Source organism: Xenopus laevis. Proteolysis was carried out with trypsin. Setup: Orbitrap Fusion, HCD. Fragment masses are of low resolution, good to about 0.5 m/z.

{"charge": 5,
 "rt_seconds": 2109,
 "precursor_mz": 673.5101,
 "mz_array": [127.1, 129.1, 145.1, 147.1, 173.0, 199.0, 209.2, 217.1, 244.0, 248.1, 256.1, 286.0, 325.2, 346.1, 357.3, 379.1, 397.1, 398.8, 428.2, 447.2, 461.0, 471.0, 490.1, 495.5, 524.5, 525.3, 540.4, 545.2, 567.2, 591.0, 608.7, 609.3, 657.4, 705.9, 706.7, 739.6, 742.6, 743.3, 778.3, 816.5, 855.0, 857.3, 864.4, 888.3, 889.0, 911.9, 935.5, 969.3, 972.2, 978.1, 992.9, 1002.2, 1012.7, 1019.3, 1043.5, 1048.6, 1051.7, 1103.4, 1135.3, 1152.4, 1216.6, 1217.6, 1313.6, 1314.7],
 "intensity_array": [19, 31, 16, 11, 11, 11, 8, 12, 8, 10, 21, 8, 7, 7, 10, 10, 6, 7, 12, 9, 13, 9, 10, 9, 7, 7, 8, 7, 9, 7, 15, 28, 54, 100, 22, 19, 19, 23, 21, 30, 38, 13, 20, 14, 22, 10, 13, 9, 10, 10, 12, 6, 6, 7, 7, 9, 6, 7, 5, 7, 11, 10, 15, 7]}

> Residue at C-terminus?
K (lysine).

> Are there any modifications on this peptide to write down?
No.

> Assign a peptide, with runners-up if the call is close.
GSEPSTAATDDDDFDDDKAPPPAIAPRPEHTK
Assignment confidence: very high

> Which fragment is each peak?
  127.1 b2-18
  129.1 y1-18
  145.1 b2
  147.1 y1
  248.1 y2
  256.1 b3-18
  657.4 y12^2
  705.9 y13^2
  778.3 y21^3
  816.5 y22^3
  855.0 y23^3
  864.4 y7
  935.5 y8
  978.1 y18^2
  1048.6 y9
  1051.7 y19^2
  1216.6 y11
  1217.6 y11+i
  1313.6 y12
  1314.7 y12+i

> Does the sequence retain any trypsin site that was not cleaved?
1, namely after K18.

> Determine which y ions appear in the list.
y1, y2, y7, y8, y9, y11, y12, y13, y18, y19, y21, y22 and y23.

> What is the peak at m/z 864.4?
m/z: 864.4 | Ion: y7 | Description: the last 7 residues (PRPEHTK), charge 1+

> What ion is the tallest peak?
m/z 705.9 corresponds to y13^2, i.e. the last 13 residues (PPPAIAPRPEHTK), charge 2+.